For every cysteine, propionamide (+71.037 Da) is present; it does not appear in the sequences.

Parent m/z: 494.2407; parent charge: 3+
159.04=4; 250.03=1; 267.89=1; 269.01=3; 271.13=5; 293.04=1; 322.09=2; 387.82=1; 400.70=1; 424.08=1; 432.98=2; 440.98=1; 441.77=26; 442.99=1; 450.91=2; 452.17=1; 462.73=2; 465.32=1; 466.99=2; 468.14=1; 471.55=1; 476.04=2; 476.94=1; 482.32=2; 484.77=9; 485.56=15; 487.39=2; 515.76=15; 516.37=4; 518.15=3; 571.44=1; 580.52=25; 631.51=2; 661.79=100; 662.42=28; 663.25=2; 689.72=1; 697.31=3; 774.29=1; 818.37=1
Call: SAYEGGAAPKEAMAK (99%)
Formula: C63H101N17O22S
Theoretical neutral mass: 1479.7028 Da
Error: -1.7 ppm
Cleavages seen: 5 of 14
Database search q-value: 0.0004
Source protein: phosphoenolpyruvate--glycerone phosphotransferase (dhaL, A0A4V1GM94)
Protein positions: 149-163
Residues whose order the peaks leave open: G6-K15
Fragment matches: b2 = 159.04, y13(3+) = 441.77, y10(2+) = 487.39, y11(2+) = 515.76, y12(2+) = 580.52, y13(2+) = 661.79, y14(2+) = 697.31

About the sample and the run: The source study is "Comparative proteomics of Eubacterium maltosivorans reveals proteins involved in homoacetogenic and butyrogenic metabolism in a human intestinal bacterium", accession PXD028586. In terms of species, the sample is from Eubacterium maltosivorans. Conditions of this sample: material: cells; time: late exponential phase. Enzymatic digestion was performed using trypsin. Fragment spectra were generated by CID and measured on LTQ Orbitrap. MS2 resolution: low (0.5 m/z tolerance).